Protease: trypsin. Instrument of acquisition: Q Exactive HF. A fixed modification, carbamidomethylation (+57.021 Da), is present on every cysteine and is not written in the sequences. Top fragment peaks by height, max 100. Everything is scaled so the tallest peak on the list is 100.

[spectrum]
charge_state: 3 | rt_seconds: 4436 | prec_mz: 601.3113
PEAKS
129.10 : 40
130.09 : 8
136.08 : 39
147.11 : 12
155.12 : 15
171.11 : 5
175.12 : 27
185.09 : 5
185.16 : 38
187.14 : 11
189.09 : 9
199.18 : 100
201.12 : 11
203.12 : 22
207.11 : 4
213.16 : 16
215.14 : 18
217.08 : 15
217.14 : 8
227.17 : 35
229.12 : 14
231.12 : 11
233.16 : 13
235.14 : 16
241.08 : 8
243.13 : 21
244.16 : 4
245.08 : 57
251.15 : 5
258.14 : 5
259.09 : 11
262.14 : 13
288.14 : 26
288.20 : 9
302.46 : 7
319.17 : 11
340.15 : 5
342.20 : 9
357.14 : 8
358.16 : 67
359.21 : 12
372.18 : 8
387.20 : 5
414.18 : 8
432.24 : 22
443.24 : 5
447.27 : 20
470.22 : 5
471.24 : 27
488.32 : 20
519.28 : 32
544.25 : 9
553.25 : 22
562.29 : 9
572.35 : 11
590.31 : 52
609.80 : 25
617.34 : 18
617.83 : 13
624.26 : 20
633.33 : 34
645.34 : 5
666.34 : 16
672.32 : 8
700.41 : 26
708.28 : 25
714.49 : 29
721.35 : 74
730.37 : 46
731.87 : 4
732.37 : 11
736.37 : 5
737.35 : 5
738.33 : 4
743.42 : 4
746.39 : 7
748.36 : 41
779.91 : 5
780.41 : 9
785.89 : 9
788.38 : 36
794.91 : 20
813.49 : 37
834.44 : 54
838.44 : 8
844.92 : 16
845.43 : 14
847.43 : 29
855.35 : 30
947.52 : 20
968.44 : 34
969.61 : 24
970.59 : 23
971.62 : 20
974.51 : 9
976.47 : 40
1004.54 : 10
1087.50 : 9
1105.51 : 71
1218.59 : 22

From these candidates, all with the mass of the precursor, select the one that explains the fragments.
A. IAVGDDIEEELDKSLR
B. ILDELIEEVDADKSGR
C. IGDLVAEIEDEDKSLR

B
The number of matched b and y ions is 3 for A, 19 for B and 4 for C.

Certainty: almost certain, 99%
Fragment assignments:
175.12 y1
199.18 a2
227.17 b2
319.17 y3
340.15 LDE-H2O internal
342.20 b3
358.16 LDE internal
372.18 IEE internal
447.27 y4
471.24 b4
544.25 y10-H2O 2+
553.25 y10 2+
562.29 y5
609.80 y11 2+
633.33 y6
666.34 y12 2+
748.36 y7
785.89 b14 2+
788.38 y14 2+
844.92 y15 2+
847.43 y8
976.47 y9
1087.50 y10-H2O
1105.51 y10
1218.59 y11
Probably mixed in: GHQGPCAFLIMASGLDK/3 at m/z 601.29, with y1 147.11, y2 262.14, y4 432.24, y5 519.28, y6 590.31, b7 708.28, y7 721.35, y8 834.44, b8 855.35, y9 947.52, b9 968.44